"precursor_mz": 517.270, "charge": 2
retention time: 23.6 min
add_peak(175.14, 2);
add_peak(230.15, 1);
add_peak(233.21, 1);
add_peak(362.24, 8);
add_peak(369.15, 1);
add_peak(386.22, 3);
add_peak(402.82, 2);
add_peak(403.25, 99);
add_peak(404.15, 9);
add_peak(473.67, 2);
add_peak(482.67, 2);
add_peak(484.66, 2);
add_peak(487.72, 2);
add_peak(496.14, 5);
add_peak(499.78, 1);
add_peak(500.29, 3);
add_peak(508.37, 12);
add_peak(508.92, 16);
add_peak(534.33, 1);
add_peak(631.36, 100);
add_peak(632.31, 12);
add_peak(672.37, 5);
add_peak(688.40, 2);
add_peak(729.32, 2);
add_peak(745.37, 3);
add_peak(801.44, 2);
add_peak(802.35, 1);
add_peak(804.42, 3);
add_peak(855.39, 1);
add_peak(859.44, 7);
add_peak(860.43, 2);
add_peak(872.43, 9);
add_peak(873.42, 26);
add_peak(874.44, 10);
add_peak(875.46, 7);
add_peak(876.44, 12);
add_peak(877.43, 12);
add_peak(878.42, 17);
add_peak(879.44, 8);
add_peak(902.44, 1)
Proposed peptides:
1) [+304.2071]-GPGDGGNR, 98%
PTMs: a TMTpro tag on the N-terminus | Chemical formula: C35[13C]7H69N13[15N]2O15 | Organism: Homo sapiens | Observed mass: 1032.525 Da | Stretches of unproven order: P2-D4
Annotated peaks: 175.14: y1 | 362.24: b1 | 386.22: y4-NH3 | 403.25: y4 | 404.15: y4 iso1 | 500.29: y5-H2O | 508.37: p-H2O²⁺ | 631.36: b4 | 632.31: b4 iso1 | 672.37: y7 | 688.40: b5 | 745.37: b6 | 859.44: b7 | 860.43: b7 iso1

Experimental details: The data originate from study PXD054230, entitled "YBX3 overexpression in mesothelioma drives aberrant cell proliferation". organism=Homo sapiens. Sample details: material: cultured cells; mixed conditions: mesothelioma patient-derived cell lines 7T, 8T, 13T and healthy primary control cells. The digesting enzyme was trypsin. Precursors were fragmented using CID; instrument: Orbitrap Fusion Lumos. Expect fragment mass errors of up to 0.5 m/z.